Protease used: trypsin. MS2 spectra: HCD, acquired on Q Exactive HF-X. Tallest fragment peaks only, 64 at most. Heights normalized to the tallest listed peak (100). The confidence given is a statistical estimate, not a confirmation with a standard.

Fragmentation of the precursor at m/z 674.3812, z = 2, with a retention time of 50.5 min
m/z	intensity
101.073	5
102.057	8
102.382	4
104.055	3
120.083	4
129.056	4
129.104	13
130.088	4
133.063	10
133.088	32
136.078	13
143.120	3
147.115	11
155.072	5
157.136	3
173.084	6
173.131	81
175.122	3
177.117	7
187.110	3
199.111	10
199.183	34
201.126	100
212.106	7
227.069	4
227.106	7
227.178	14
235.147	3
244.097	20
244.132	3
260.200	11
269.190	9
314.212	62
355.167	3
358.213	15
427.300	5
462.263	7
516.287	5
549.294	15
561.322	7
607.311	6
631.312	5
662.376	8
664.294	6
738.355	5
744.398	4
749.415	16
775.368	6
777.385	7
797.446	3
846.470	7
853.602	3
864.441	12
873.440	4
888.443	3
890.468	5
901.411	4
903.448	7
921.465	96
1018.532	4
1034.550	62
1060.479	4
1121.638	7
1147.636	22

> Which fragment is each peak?
129.104 → y_1-H2O
130.088 → y_1-NH3
147.115 → y_1
173.131 → a_2
199.183 → int. II-CO
201.126 → b_2
227.178 → int. II
260.200 → y_2
314.212 → b_3
427.300 → b_4
462.263 → y_4
549.294 → y_5
662.376 → y_6
749.415 → y_7
864.441 → y_8
903.448 → y_9-H2O
921.465 → y_9
1034.550 → y_10
1147.636 → y_11

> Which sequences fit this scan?
  SIIIGDSLSSDIK [99%]

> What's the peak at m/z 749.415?
For m/z 749.415, the assignment is y_7: the last 7 residues (SLSSDIK), charge 1+.

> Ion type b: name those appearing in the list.
b2, b3 and b4.

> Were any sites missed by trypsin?
Count: 0.